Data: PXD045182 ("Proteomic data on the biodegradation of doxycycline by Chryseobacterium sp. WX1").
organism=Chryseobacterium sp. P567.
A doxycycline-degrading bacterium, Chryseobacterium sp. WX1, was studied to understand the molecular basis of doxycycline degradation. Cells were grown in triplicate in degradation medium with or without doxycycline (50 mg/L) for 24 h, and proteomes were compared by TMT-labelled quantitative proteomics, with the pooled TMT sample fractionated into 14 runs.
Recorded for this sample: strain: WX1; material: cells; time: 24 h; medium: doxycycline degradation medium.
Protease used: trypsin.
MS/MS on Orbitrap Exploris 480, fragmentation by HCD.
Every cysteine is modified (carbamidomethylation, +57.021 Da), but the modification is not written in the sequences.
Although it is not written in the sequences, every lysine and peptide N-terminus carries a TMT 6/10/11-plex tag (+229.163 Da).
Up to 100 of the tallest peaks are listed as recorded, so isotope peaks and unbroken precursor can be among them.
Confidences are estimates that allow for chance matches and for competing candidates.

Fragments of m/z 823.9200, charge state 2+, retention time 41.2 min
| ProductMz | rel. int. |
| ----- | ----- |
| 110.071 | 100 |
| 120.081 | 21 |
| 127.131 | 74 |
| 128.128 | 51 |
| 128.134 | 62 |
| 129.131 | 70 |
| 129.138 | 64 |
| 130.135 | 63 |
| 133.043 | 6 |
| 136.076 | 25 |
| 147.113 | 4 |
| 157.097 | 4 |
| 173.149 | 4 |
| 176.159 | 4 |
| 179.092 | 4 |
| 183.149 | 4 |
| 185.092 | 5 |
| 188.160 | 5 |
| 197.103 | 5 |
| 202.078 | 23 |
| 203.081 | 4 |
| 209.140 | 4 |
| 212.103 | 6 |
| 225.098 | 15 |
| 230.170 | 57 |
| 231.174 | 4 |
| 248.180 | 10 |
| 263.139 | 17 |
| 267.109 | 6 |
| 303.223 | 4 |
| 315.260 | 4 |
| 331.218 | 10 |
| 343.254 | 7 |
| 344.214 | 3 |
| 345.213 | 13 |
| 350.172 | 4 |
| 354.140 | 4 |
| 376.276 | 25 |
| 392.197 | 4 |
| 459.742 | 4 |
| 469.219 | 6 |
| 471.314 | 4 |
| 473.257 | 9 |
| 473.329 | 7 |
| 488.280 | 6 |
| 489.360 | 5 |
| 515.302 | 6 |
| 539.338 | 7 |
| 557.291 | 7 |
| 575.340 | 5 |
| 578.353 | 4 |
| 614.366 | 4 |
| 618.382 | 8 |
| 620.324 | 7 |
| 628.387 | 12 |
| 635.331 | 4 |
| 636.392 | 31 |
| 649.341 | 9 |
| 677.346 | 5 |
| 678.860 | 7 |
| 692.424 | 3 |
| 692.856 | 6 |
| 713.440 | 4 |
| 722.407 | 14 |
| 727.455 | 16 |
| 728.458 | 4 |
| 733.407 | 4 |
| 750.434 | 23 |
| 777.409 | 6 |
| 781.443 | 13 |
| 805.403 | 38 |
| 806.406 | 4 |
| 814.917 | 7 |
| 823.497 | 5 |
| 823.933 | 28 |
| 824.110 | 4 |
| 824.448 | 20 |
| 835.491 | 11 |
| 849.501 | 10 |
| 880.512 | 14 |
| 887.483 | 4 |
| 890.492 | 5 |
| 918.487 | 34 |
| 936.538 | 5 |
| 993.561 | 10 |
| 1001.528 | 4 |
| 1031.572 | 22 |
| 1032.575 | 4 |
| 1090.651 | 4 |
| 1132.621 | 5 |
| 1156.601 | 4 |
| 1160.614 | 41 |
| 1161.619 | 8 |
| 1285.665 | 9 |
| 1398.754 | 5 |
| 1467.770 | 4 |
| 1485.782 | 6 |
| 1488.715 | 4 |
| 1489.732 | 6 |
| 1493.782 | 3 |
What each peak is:
* 263.139 = y_2
* 350.172 = y_3
* 344.214 = b_1
* 473.257 = b_2
* 620.324 = b_3
* 677.346 = b_4
* 805.403 = b_5
* 918.487 = b_6
* 1031.572 = b_7
* 1160.614 = b_8
* 649.341 = b_9²⁺
* 692.856 = b_10²⁺
* 469.219 = y_4-H2O
* 777.409 = a_5
* 890.492 = a_6
* 1132.621 = a_8
* 814.917 = prec-H2O²⁺
* 354.140 = internal EHS
* 110.071 = imm(H)
* 120.081 = imm(F)
* 230.170 = cleaved tag
* 127.131 = tag reporter
* 128.128 = tag reporter
* 128.134 = tag reporter
* 129.131 = tag reporter
* 129.138 = tag reporter
* 130.135 = tag reporter
* 231.174 = cleaved tag isotope
* 806.406 = b_5 isotope
* 1032.575 = b_7 isotope
* 1161.619 = b_8 isotope
Likeliest peptide: NEFGQLLEHSPF (confident)
Chemical formula: C73[13C]4H112N17[15N]O22
Mass error: -3.0 ppm
Share of listed intensity explained: 59%
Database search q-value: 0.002
Peptide ends: one end was not made by the enzyme
Order not shown by the fragments: P11-F12